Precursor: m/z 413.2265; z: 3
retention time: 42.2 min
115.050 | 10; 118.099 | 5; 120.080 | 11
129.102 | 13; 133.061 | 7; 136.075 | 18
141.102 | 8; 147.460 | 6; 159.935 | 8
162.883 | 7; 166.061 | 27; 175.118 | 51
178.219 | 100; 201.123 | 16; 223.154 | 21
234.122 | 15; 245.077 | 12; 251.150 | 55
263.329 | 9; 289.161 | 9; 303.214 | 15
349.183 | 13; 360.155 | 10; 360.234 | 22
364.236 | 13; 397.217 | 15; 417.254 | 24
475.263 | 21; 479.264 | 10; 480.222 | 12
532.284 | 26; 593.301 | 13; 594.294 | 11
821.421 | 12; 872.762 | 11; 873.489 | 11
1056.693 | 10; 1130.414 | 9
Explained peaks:
251.15	b2
175.12	y1
532.28	y3
417.25	y2
223.15	a2
364.24	b3
593.30	b5
480.22	int HLDN
821.42	b7
479.26	b4
Sequences that fit:
#1 IHLDNLDK(+114.04)R: high
PTMs: a diglycine remnant of ubiquitin on K8
Elemental formula: C52H88N18O17
Calculated mass: 1236.6575 Da
Error: +0.2 ppm
Share of listed intensity explained: 36%
Backbone bonds with an ion: 7 of 8
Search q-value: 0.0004
Source protein: Midasin (MDN1, Q9NU22)
Location: 471-479
Species: Homo sapiens
Precursor neutral mass: 1236.658 Da
Stretches of unproven order: I1-H2

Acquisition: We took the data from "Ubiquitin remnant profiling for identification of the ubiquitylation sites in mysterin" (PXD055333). The material is from Homo sapiens. Experimental condition: strain: HEK293T; material: cells; genotype: mysterin RING finger mutant (H4014N) overexpression; extract: K-ε-GG ubiquitin remnant peptide enrichment. Digestion enzyme: trypsin. Which instrument and fragmentation? Orbitrap Fusion Lumos and HCD.